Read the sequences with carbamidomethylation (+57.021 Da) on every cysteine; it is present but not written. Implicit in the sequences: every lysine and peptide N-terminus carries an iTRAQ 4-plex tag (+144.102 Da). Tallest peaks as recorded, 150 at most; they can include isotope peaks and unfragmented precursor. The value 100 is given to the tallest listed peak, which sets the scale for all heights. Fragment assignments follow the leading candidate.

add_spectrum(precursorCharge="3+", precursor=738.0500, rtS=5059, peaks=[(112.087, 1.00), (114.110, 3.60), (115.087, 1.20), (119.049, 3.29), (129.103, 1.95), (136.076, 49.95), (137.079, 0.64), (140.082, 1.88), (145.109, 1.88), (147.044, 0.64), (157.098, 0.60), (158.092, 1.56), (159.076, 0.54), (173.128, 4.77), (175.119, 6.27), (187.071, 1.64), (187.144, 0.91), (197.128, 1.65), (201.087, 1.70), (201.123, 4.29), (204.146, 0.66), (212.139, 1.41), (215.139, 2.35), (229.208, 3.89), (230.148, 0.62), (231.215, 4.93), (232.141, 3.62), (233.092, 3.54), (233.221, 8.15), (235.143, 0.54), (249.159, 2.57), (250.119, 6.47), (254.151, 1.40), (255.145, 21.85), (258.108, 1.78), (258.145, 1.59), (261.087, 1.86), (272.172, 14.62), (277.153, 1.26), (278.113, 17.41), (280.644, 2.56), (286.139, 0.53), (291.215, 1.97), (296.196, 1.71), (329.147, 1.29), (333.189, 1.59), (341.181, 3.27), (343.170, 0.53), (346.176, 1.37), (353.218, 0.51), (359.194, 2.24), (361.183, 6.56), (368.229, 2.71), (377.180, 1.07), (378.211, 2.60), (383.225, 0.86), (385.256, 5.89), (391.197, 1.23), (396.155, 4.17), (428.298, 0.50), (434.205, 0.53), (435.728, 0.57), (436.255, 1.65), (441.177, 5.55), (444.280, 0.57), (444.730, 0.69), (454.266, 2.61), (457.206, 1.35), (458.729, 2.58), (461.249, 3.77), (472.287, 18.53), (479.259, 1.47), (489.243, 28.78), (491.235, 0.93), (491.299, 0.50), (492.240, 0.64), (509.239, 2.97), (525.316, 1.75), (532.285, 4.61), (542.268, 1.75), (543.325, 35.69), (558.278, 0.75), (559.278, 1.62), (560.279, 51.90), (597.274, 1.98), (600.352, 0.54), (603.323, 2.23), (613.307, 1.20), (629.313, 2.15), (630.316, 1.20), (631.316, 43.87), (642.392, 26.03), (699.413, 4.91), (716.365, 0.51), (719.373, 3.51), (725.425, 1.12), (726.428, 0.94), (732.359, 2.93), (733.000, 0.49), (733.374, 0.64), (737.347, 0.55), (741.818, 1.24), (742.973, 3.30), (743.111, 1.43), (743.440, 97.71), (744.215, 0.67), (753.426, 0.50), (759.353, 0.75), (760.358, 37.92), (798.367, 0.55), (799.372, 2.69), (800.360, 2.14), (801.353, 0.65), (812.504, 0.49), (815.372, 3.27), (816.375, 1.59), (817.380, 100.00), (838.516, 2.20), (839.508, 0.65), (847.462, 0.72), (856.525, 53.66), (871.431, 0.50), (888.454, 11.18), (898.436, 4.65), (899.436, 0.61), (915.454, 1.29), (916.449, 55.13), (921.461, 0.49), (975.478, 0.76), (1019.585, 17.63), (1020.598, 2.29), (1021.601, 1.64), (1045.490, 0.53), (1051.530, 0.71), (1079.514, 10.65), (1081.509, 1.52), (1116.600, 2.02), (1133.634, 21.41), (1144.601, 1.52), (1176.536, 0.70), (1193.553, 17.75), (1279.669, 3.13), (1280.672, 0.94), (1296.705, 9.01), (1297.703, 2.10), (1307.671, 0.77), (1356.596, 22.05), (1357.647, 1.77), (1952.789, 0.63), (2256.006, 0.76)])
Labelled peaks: 175.119 (y1); 272.172 (y2); 385.256 (y3); 472.287 (y4); 543.325 (y5); 642.392 (y6); 743.440 (y7); 856.525 (y8); 1019.585 (y9); 1133.634 (y10); 1296.705 (y11); 232.141 (b1); 361.183 (b2); 489.243 (b3); 560.279 (b4); 631.316 (b5); 760.358 (b6); 817.380 (b7); 916.449 (b8); 1079.514 (b9); 1193.553 (b10); 158.092 (y1-17); 255.145 (y2-17); 368.229 (y3-17); 525.316 (y5-18); 725.425 (y7-18); 838.516 (y8-18); 1116.600 (y10-17); 1279.669 (y11-17); 343.170 (b2-18); 542.268 (b4-18); 613.307 (b5-18); 799.372 (b7-18); 800.360 (b7-17); 898.436 (b8-18); 1176.536 (b10-17); 204.146 (a1); 333.189 (a2); 461.249 (a3); 532.285 (a4); 603.323 (a5); 732.359 (a6); 888.454 (a8); 129.103 (int. GV-28); 157.098 (int. GV); 159.076 (int. AS); 173.128 (int. TV-28); 187.071 (int. EG); 187.144 (int. IT-28); 197.128 (int. IT-18); 201.087 (int. AE); 201.123 (int. TV); 215.139 (int. IT); 249.159 (int. YI-28); 250.119 (int. YN-28); 258.108 (int. EQ); 258.145 (int. VAS); 277.153 (int. YI); 278.113 (int. YN); 286.139 (int. EGV); 329.147 (int. EQA); 359.194 (int. TVAS); 377.180 (int. VYN); 391.197 (int. NYI); 434.205 (int. GVYN); 441.177 (int. YNY); 112.087 (imm(R-17)); 136.076 (imm(Y)); 145.109 (cleaved tag); 114.110 (reporter ion); 137.079 (imm(Y)+i); 726.428 (y7-18+i); 899.436 (b8-18+i); 1280.672 (y11-17+i); 1297.703 (y11+i)
Call: SEQAAEGVYNYITVASLPR
Conf.: 99%
Mods: only the fixed ones | Elemental formula: C95[13C]3H154N25[15N]O32 | Calculated monoisotopic mass: 2211.1293 Da | Precursor error: -0.5 ppm | Matched intensity: 86% | Backbone bonds with an ion: 18 of 18 | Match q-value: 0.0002 | Species: Neisseria gonorrhoeae | Observed mass: 2211.128 Da | Residues the ladder does not order: none

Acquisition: Species of origin: Neisseria gonorrhoeae. The study compares the whole-cell proteomes of three extended-spectrum cephalosporin-resistant Neisseria gonorrhoeae clinical isolates with the susceptible reference strain ATCC 49226 to explore resistance mechanisms. All four strains were labelled with iTRAQ 4plex, mixed, and fractionated by high-pH reversed-phase chromatography before low-pH nano-LC-MS/MS. Sample conditions: material: cells; medium: GC agar; time: 20 h growth; extract: whole-cell lysate, tryptic peptides; itraq channels: reference strain ATCC 49226 (114) and three cephalosporin-resistant clinical isolates (115, 116, 117). The proteins had been digested by trypsin. Data were collected on Q Exactive.